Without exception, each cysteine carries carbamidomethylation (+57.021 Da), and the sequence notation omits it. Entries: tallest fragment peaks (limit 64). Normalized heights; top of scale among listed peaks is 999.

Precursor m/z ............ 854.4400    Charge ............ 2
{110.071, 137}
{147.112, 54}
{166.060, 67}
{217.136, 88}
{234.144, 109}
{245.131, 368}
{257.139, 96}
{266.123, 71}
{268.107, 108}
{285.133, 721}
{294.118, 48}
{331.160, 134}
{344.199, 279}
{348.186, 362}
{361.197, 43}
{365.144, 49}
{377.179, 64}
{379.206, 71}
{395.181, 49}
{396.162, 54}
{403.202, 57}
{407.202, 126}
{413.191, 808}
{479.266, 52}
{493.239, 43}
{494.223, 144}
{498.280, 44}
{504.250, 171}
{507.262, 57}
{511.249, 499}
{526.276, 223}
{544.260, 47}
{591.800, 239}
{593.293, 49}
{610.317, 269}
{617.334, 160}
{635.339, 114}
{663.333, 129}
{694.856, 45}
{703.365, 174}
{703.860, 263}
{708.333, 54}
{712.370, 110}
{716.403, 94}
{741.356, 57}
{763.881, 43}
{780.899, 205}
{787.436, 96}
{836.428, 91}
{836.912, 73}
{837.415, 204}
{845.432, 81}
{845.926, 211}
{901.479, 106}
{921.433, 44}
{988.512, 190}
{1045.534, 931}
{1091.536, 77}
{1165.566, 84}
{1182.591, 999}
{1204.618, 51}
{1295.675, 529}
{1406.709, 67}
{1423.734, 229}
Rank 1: FHQLHGSNAVITNGGR (fairly high, 90%)
Modifications: none
Theoretical neutral mass: 1706.8601 Da
Error: +3.1 ppm
Intensity explained: 68%
Bonds covered: 12 of 15
Species: Homo sapiens
Marked peaks:
{110.071, 137} <immonium H>
{147.112, 54} <unknown>
{166.060, 67} <unknown>
{217.136, 88} <unknown>
{234.144, 109} <unknown>
{245.131, 368} <unknown>
{257.139, 96} <a2>
{266.123, 71} <int. HQ>
{268.107, 108} <unknown>
{285.133, 721} <b2>
{294.118, 48} <unknown>
{331.160, 134} <unknown>
{344.199, 279} <unknown>
{348.186, 362} <unknown>
{361.197, 43} <unknown>
{365.144, 49} <unknown>
{377.179, 64} <unknown>
{379.206, 71} <int. HQL>
{395.181, 49} <b3-H2O>
{396.162, 54} <b3-NH3>
{403.202, 57} <y4>
{407.202, 126} <unknown>
{413.191, 808} <b3>
{479.266, 52} <unknown>
{493.239, 43} <unknown>
{494.223, 144} <unknown>
{498.280, 44} <a4>
{504.250, 171} <y5>
{507.262, 57} <unknown>
{511.249, 499} <unknown>
{526.276, 223} <b4>
{544.260, 47} <unknown>
{591.800, 239} <y12²⁺>
{593.293, 49} <unknown>
{610.317, 269} <unknown>
{617.334, 160} <y6>
{635.339, 114} <a5>
{663.333, 129} <b5>
{694.856, 45} <unknown>
{703.365, 174} <y14-H2O²⁺>
{703.860, 263} <y14-NH3²⁺>
{708.333, 54} <unknown>
{712.370, 110} <y14²⁺>
{716.403, 94} <y7>
{741.356, 57} <unknown>
{763.881, 43} <unknown>
{780.899, 205} <y15²⁺>
{787.436, 96} <y8>
{836.428, 91} <unknown>
{836.912, 73} <unknown>
{837.415, 204} <unknown>
{845.432, 81} <precursor-H2O²⁺>
{845.926, 211} <precursor-NH3²⁺>
{901.479, 106} <y9>
{921.433, 44} <b8>
{988.512, 190} <y10>
{1045.534, 931} <y11>
{1091.536, 77} <b10>
{1165.566, 84} <y12-NH3>
{1182.591, 999} <y12>
{1204.618, 51} <b11>
{1295.675, 529} <y13>
{1406.709, 67} <y14-NH3>
{1423.734, 229} <y14>

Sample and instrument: Organism(s): Homo sapiens. Conditions of this sample: strain: HEK293; material: cells; extract: total proteome; method: SILAC labelling; fraction: 11. The peptides come from proteins digested with trypsin. MS2 fragmentation method: HCD.